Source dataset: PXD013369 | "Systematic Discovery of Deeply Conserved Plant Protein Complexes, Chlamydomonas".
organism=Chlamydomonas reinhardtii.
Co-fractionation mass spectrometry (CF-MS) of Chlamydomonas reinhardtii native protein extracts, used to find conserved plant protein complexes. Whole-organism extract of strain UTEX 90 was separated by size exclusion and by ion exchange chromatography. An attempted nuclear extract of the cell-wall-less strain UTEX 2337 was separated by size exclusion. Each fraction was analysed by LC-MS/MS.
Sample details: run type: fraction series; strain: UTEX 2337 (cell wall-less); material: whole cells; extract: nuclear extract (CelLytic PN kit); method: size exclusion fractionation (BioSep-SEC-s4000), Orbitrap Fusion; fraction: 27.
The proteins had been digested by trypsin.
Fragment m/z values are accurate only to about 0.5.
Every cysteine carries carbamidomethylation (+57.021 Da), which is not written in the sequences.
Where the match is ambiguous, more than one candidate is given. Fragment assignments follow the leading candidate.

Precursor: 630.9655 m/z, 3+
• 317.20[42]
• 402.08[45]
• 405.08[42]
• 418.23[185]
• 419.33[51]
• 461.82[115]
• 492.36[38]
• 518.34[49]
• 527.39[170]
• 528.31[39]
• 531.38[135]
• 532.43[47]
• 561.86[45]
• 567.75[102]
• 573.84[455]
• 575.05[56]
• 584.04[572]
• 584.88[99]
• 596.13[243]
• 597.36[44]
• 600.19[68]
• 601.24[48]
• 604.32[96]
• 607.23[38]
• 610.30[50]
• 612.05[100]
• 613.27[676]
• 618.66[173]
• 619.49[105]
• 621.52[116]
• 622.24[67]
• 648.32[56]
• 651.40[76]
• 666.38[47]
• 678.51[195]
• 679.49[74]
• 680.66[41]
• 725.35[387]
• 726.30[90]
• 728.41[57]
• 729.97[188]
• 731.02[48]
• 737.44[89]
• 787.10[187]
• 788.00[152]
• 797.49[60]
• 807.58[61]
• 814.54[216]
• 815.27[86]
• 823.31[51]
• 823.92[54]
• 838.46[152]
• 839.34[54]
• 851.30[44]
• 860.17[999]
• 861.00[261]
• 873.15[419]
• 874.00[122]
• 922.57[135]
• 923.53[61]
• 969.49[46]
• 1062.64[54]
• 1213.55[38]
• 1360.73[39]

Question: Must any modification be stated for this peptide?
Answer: No, nothing to report.

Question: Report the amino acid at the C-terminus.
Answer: K (lysine).

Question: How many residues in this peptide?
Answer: A total of 16 residues.

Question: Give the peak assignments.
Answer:
317.20,y3
418.23,y4
531.38,y5
678.51,y6
807.58,y7
922.57,y8
461.82,y8(2+)
527.39,y9(2+)
584.04,y10(2+)
648.32,y11(2+)
729.97,y12(2+)
860.17,y14(2+)
725.35,b6
838.46,b7
969.49,b8
1213.55,b10
607.23,b10(2+)
1360.73,b11
737.44,b12(2+)
873.15,b15(2+)
518.34,y9-18(2+)
728.41,b12-18(2+)
814.54,b14-18(2+)
419.33,y4 13C
532.43,y5 13C
679.49,y6 13C
726.30,b6 13C
839.34,b7 13C
923.53,y8 13C

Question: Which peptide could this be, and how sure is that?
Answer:
- GDPYYELMDEFLTAVK [99%]

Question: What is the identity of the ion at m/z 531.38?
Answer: The signal at m/z 531.38 corresponds to y5, namely the last 5 residues (LTAVK), charge 1+.

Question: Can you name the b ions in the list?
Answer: b6, b7, b8, b10, b11, b12 and b15.